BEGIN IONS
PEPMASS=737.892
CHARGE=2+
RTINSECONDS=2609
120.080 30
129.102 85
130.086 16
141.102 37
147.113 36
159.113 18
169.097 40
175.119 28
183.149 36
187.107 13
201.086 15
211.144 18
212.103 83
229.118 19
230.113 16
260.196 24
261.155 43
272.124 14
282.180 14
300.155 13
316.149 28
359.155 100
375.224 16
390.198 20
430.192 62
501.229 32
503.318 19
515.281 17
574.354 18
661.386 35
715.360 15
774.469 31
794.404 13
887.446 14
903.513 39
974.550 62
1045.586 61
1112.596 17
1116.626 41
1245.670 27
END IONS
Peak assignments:
y(1) +K	147.113
y(2) +L	260.196
y(3) +D	375.224
y(4) +K	503.318
y(5) +A	574.354
y(6) +S	661.386
y(7) +L	774.469
y(8) +E	903.513
y(9) +A	974.550
y(10) +A	1045.586
y(11) +A	1116.626
y(12) +E	1245.670
b(2) +[Carbamyl]-SV	230.113
b(3) +E	359.155
b(4) +A	430.192
b(5) +A	501.229
y(1)-H2O	129.102
y(1)-NH3	130.086
b(2)-H2O	212.103
int. EA	201.086
int. VE	229.118
int. EAA	272.124
int. VEA	300.155
Best match: [Carbamyl]-SVEAAAELSAKDLK
Confidence in the match: near certain, 99%
Could also be: none found
Mods: carbamylation on the N-terminus | Matched intensity: 68% | Backbone bonds with an ion: 12 of 13 | Source protein: Parathymosin (PTMS, P20962) | Protein positions: 5-18 | Organism: Homo sapiens | Order not fixed by the main ion series: S1-V2

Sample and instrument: The analysed material came from Homo sapiens. The sample was digested using trypsin. Fragmented by HCD.